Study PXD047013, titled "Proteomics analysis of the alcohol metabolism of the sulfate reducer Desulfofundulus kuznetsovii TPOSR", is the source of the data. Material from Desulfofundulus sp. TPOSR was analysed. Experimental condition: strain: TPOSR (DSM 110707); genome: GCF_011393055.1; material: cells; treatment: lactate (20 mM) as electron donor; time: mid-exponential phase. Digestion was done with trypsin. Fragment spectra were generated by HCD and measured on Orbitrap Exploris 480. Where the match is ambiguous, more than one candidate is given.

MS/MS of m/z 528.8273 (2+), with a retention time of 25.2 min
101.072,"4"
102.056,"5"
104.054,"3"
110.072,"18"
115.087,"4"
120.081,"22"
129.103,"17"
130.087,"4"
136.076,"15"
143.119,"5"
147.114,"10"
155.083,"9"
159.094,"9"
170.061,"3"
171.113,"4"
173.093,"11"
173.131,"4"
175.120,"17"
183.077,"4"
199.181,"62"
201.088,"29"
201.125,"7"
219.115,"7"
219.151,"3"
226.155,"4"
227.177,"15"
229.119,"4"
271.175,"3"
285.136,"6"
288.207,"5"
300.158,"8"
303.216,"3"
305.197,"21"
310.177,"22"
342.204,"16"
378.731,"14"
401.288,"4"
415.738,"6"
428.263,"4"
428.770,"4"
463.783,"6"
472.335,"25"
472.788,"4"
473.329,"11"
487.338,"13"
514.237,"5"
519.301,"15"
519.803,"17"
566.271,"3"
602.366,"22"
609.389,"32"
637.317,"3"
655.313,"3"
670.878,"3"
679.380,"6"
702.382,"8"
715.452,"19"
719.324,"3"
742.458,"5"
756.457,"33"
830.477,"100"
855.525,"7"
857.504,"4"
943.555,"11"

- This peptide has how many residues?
  The peptide has 9 residues.

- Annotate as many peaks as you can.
  147.114  y1 +K
303.216  y2 +R
487.338  y4 +AI
602.366  y5 +D
715.452  y6 +L
830.477  y7 +D
415.738  y7^2
943.555  y8 +I
227.177  b2 +LI
342.204  b3 +D
129.103  y1-H2O
130.087  y1-NH3
199.181  a2

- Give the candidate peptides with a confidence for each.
  1. LIDLDAIRK (99%)
Probable co-eluting peptide: EAVFHAILR (2+, m/z 528.31): y1 175.120, b2 201.088, y2 288.207, b3 300.158, y3 401.288, y5 609.389, y6 756.457, y7 855.525